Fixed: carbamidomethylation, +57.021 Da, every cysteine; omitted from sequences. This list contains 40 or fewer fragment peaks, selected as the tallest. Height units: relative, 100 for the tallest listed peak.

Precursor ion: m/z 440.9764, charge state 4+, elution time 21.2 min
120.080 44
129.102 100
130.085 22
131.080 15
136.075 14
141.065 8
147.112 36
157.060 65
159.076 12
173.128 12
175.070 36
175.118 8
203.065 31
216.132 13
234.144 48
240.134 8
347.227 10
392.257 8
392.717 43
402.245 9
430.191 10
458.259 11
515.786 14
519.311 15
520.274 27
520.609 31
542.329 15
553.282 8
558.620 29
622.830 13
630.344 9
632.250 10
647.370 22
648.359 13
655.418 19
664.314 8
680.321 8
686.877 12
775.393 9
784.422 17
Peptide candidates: {"SDGEKDVFVHQTAISK": "firm, 99%"}
Mods: none
Molecular formula: C76H121N21O27
Theoretical neutral mass: 1759.8741 Da
Error: +1.4 ppm
Explained intensity: 72%
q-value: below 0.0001
Protein match: CSD domain-containing protein (cey-3, P91398)
Protein positions: 83-98
Taxon: Caenorhabditis elegans
Residues whose order the peaks leave open: G3-E4, F8-V9, T12-A13
Fragment ions: y1-H2O = 129.102 | y2 = 234.144 | F immonium = 120.080 | y7²⁺ = 392.717 | y1 = 147.112 | a2 = 175.070 | b2 = 203.065 | y14³⁺+i = 520.609 | y15³⁺ = 558.620 | y14³⁺ = 520.274 | y1-NH3 = 130.085 | y6 = 647.370 | y7 = 784.422 | y5 = 519.311 | y9²⁺ = 515.786 | y11²⁺ = 622.830 | y2-H2O = 216.132 | y12²⁺ = 686.877 | y12³⁺ = 458.259 | b6 = 632.250 | y3 = 347.227 | internal-DGEK = 430.191 | y6-NH3 = 630.344

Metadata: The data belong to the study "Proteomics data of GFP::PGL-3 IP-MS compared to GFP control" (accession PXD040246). organism=Caenorhabditis elegans. The sample: material: embryos; treatment: heat stress (26 °C); extract: GFP-Trap immunoprecipitation. Digested with trypsin. Tandem mass spectra were obtained on Orbitrap Exploris 480 by means of HCD fragmentation.